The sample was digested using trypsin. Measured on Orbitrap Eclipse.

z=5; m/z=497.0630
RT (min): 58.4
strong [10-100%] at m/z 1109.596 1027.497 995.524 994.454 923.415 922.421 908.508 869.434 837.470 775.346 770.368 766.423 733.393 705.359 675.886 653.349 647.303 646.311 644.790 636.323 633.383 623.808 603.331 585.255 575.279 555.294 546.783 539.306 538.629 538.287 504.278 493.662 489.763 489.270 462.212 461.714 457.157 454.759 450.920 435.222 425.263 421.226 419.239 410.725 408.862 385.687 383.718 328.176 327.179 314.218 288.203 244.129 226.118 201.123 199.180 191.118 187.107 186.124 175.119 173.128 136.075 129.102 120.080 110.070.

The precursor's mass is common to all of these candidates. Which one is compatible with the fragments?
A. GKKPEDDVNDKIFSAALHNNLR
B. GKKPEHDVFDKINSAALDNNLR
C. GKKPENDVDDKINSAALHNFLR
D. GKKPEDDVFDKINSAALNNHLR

It's D: GKKPEDDVFDKINSAALNNHLR.

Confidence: near certain, 99%
Matched peaks: 110.070 [Imm-H], 120.080 [Imm-F], 175.119 [y1+], 186.124 [b2+], 244.129 [int DK], 288.203 [y2+], 314.218 [b3+], 327.179 [y5++], 328.176 [b6++], 383.718 [y6++], 385.687 [b7++], 410.725 [y7-NH3++], 419.239 [y7++], 425.263 [y3+], 435.222 [b8++], 450.920 [y12+++], 454.759 [y8++], 457.157 [int PEDD], 489.270 [y13+++], 489.763 [y9-NH3++], 493.662 [parent-NH3^5], 538.287 [y14+++], 539.306 [y4+], 546.783 [y10-NH3++], 555.294 [y10++], 603.331 [y11-NH3++], 636.323 [y5-NH3+], 653.349 [y5+], 675.886 [y12++], 733.393 [y13++], 766.423 [y6+], 770.368 [b7+], 837.470 [y7+], 869.434 [b8+], 908.508 [y8+], 995.524 [y9+], 1027.497 [y18-NH3++], 1109.596 [y10+]